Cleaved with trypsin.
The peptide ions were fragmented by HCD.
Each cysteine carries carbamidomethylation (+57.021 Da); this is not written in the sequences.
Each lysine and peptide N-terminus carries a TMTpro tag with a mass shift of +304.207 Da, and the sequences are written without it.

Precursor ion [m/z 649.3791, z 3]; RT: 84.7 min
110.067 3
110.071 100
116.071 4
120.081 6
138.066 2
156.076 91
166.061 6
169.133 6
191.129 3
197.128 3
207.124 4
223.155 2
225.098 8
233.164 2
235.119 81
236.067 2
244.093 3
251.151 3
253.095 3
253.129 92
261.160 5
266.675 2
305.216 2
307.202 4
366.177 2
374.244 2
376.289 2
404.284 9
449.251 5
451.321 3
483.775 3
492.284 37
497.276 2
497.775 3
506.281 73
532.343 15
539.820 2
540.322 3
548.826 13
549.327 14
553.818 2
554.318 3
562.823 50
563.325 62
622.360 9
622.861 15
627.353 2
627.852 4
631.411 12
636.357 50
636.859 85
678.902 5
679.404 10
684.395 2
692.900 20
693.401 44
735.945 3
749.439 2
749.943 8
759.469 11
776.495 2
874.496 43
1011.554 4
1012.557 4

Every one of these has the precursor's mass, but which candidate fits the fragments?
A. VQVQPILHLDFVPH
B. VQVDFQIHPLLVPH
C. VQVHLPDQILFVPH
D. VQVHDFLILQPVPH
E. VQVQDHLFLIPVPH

Selected: E, VQVQDHLFLIPVPH. Number of matched b and y ions: 6 for A, 6 for B, 5 for C, 7 for D and 14 for E.

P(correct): 99%
Identified fragments: 110.071 imm(H), 120.081 imm(F), 138.066 y1-H2O+, 156.076 y1+, 169.133 int(PV-CO), 197.128 int(PV), 223.155 int(HL-CO), 225.098 int(DH-CO), 233.164 int(LF-CO), 235.119 y2-H2O+, 244.093 int(QD), 251.151 int(HL), 253.095 int(DH), 253.129 y2+, 261.160 int(LF), 305.216 intact tag, 366.177 int(DHL), 374.244 int(LFL), 376.289 a1+, 404.284 b1+, 449.251 y4+, 497.276 b6-H2O++, 506.281 b6++, 532.343 b2+, 553.818 b7-H2O++, 562.823 b7++, 563.325 b7++ isotope, 627.353 b8-H2O++, 631.411 b3+, 636.357 b8++, 692.900 b9++, 749.439 b10++, 759.469 b4+, 874.496 b5+, 1011.554 b6+, 1012.557 b6+ isotope